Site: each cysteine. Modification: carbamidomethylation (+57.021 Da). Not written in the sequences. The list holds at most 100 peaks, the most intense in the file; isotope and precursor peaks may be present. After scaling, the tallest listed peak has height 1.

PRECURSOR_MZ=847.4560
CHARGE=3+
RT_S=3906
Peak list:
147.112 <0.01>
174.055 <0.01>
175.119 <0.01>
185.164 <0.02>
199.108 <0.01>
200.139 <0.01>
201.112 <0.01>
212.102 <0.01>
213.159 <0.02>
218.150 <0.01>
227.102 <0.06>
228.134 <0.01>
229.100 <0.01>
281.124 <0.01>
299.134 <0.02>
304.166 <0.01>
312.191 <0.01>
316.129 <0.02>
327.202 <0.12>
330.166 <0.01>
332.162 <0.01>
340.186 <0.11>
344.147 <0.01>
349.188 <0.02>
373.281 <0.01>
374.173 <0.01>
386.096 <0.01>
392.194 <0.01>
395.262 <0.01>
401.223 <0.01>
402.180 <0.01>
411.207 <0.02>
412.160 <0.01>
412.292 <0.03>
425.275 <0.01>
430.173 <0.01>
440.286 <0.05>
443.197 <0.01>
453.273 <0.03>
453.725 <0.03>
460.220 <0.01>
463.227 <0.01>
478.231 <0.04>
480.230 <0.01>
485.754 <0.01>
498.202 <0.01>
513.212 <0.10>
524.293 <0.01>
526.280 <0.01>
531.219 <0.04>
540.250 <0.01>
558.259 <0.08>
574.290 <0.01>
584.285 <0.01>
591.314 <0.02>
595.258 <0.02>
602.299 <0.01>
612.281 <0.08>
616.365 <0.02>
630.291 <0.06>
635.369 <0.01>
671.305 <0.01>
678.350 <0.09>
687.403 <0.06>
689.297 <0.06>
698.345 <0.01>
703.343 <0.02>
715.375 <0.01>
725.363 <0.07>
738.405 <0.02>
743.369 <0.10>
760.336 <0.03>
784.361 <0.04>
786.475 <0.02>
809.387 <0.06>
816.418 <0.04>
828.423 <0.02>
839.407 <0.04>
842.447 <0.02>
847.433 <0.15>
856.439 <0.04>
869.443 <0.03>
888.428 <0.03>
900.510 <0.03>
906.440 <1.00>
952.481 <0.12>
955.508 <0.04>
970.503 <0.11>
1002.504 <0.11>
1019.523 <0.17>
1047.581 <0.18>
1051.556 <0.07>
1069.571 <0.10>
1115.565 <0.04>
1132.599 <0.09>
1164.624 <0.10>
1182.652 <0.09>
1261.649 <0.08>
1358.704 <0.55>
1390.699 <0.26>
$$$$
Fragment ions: 147.112 (y1 +K), 218.150 (y2 +A), 349.188 (y3 +M), 478.231 (y4 +E), 591.314 (y5 +I), 678.350 (y6 +S), 809.387 (y7 +M), 906.440 (y8 +P), 453.725 (y8++), 1019.523 (y9 +L), 1132.599 (y10 +L), 1261.649 (y11 +E), 1358.704 (y12 +P), 1002.504 (y18++), 213.159 (b2 +VI), 327.202 (b3 +N), 440.286 (b4 +I), 738.405 (b7 +PNS), 869.443 (b8 +M), 970.503 (b9 +T), 1069.571 (b10 +V), 1182.652 (b11 +L), 200.139 (y2-H2O), 332.162 (y3-NH3), 460.220 (y4-H2O), 574.290 (y5-NH3), 888.428 (y8-H2O), 1115.565 (y10-NH3), 952.481 (b9-H2O), 1051.556 (b10-H2O), 185.164 (a2), 412.292 (a4), 199.108 (int PE-CO), 212.102 (int PN), 227.102 (int PE), 228.134 (int IN), 229.100 (int PM), 281.124 (int PNS-H2O), 299.134 (int PNS), 316.129 (int PMS), 330.166 (int SIE), 340.186 (int LPE), 374.173 (int IEM), 430.173 (int PNSM), 453.273 (int LPEL), 531.219 (int PNSMT), 558.259 (int PMSIE), 630.291 (int PNSMTV), 689.297 (int PMSIEM)
Proposed peptide: VINIPNSMTVLPELLPMSIEMAK
Confidence: 99%
PTMs: none | Molecular formula: C113H194N26O33S3 | Matched intensity: 68% | Cleavages seen: 20 of 22 | Precursor neutral mass: 2539.346 Da | Order not fixed by the main ion series: V1-I2, N6-S7

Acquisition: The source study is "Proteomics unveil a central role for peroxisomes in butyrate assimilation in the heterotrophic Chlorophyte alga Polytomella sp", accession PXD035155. The sample derives from Polytomella sp. SAG 198.80. Sample conditions: strain: SAG 198.80; material: cells; medium: HBP medium with butyrate (1 gC/L); time: exponential growth phase. Proteolytic enzyme: trypsin. Acquisition was done on Q Exactive HF.